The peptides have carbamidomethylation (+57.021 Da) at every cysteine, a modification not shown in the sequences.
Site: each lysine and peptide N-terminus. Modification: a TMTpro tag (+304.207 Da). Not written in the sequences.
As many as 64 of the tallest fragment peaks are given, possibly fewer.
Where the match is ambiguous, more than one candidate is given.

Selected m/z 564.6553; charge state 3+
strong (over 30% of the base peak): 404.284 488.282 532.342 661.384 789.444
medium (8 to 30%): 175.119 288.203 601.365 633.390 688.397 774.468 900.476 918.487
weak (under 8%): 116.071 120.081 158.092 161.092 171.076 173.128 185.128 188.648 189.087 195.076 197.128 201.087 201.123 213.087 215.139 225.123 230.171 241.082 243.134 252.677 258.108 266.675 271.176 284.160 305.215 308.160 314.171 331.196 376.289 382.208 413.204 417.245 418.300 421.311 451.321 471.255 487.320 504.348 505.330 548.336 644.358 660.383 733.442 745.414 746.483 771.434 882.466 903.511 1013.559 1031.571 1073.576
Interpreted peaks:
175.119	y1
288.203	y2
417.245	y3
488.282	y4
601.365	y5
688.397	y6
789.444	y7
918.487	y8
1031.571	y9
404.284	b1
532.342	b2
661.384	b3
774.468	b4
903.511	b5
158.092	y1-NH3
271.176	y2-NH3
471.255	y4-NH3
771.434	y7-H2O
900.476	y8-H2O
1013.559	y9-H2O
644.358	b3-NH3
1073.576	b7-H2O
376.289	a1
504.348	a2
633.390	a3
161.092	internal-TS-CO
171.076	internal-TS-H2O
173.128	internal-SL-CO
185.128	internal-LA
189.087	internal-TS
201.087	internal-AE
201.123	internal-SL
215.139	internal-EL-CO
225.123	internal-EL-H2O
243.134	internal-EL
258.108	internal-QE
314.171	internal-LAE
305.215	tag ion
Peptide: VQELETSLAELR
Confidence: confident, 99%
Runners-up: none
Modifications: only the fixed ones; Precursor mass error: +0.9 ppm; Bonds covered: 11 of 11; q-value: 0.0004; Residues the ladder does not order: none

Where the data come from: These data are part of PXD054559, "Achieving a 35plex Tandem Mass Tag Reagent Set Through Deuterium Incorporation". Organism(s): Homo sapiens. Conditions of this sample: material: cells. The digest was prepared with trypsin. Dissociation method: HCD.